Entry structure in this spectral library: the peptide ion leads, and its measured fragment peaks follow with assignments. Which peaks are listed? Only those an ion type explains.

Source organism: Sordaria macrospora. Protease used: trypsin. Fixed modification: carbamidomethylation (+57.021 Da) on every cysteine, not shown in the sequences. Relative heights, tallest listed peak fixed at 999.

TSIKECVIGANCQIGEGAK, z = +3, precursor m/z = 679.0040
147.110 107 y1
161.093 81 a2
189.087 120 b2
275.081 59 NC internal
275.170 240 y3
284.161 47 b3-H2O
289.096 49 CQ internal
403.139 103 NCQ internal
404.214 78 y4
409.710 40 b7²⁺
431.708 39 y8²⁺
461.235 728 y5
517.244 141 KECV internal
559.307 87 b5
574.319 340 y6
685.353 158 y7-NH3
702.381 188 y7
719.339 393 b6
790.411 91 a7
800.403 82 b7-H2O
818.407 765 b7
862.408 392 y8
872.417 70 b16-NH3²⁺
931.486 192 b8
959.419 108 y9-NH3
976.454 487 y9
988.505 94 b9
1030.470 39 y10-NH3
1047.490 108 y10
1059.539 73 b10
1087.488 270 y11-NH3
1104.512 999 y11
1200.562 48 y12-NH3
1217.583 160 y12
Estimated probability: 99%

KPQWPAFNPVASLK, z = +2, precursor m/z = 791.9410
120.081 144 Imm-F
129.102 203 y1-H2O
130.086 97 y1-NH3
147.113 173 y1
159.092 99 Imm-W
226.119 257 PQ internal
226.155 175 b2
260.197 89 y2
336.203 219 b3-H2O
337.187 68 b3-NH3
347.229 137 y3
354.213 91 b3
418.267 131 y4
485.249 66 b8²⁺
522.285 88 b4-H2O
533.779 75 b9²⁺
540.294 235 b4
614.387 169 y6
727.892 78 y13²⁺
728.430 77 y7
782.939 193 precursor-H2O²⁺
855.459 81 b7
875.501 65 y8
969.489 287 b8
1043.584 999 y10
1165.601 92 b10
1229.668 416 y11
1236.655 76 b11
1340.688 88 y12-NH3
1357.712 65 y12
1436.783 67 b13
1454.779 88 y13
Estimated probability: 99%

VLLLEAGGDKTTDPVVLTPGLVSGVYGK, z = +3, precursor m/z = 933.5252
213.159 120 b2
268.166 20 PGL internal
296.196 37 PVV internal
326.243 110 b3
367.192 46 y3
439.327 22 b4
511.283 27 PGLVSG internal
523.284 38 y5
568.369 35 b5
610.323 114 y6
639.409 46 b6
657.357 35 b13²⁺
709.388 62 y7
879.489 74 y9
976.545 999 y10
1077.593 276 y11
1190.681 175 y12
1198.657 23 b12
1289.746 75 y13
1313.693 330 b13
1410.751 136 b14
1481.813 40 a15
1509.811 165 b15
Estimated probability: 99%